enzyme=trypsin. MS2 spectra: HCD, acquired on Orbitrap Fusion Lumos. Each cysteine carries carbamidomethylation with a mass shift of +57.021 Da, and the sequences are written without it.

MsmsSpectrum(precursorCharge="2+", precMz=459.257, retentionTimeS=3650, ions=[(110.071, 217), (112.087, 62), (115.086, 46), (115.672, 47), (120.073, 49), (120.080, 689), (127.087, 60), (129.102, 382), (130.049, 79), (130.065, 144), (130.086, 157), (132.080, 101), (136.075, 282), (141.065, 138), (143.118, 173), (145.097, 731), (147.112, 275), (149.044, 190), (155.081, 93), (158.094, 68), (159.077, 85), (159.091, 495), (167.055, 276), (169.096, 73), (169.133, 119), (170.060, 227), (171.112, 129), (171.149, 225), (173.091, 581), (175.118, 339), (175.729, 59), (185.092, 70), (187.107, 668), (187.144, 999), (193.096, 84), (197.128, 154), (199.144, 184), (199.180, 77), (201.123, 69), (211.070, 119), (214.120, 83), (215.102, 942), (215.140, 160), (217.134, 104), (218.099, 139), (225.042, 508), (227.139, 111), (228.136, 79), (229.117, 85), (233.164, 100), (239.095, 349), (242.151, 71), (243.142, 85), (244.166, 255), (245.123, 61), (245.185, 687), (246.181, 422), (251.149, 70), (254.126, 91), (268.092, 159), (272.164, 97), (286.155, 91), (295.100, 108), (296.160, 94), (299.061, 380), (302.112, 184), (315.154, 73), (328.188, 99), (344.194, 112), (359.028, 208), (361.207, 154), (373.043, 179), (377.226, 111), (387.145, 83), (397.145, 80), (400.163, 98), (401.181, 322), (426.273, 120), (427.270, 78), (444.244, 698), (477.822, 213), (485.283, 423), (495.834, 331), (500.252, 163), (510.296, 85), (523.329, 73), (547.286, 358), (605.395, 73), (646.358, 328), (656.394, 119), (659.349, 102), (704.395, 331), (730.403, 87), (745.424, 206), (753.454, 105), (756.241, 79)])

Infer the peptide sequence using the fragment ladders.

The precursor m/z of 459.257 at charge 2+ translates to a neutral mass of 916.499 Da.

y series from the C-terminal end, starting value H2O + H+ (19.018):
y1 147.112: +128.094 = K
y2 246.181: +99.069 = V
y3 361.207: +115.026 = D
y4 547.286: +186.079 = W
y5 646.358: +99.072 = V
y6 745.424: +99.066 = V
How far from the last y ion to MH+? 172.08 = tentatively A + T, order unknown

b series (read from the N-terminus; start 1.007, a proton):
b2 173.091: +172.084 = tentatively A + T, order unknown
b3 272.164: +99.073 = V

From these steps alone: [172.084]VVWDVK.

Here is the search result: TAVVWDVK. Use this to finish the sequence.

TA accounts for the 172.084 gap (calc. 172.085).
Total: 916.502 Da calculated, 916.499 Da from the precursor.

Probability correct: 99%
Interpreted peaks: 147.11: y_1, 246.18: y_2, 361.21: y_3, 547.29: y_4, 646.36: y_5, 745.42: y_6, 173.09: b_2, 272.16: b_3, 129.10: y_1-H2O, 130.09: y_1-NH3, 155.08: b_2-H2O, 145.10: a_2, 244.17: a_3, 401.18: internal VWD, 500.25: internal VVWD, 159.09: imm. W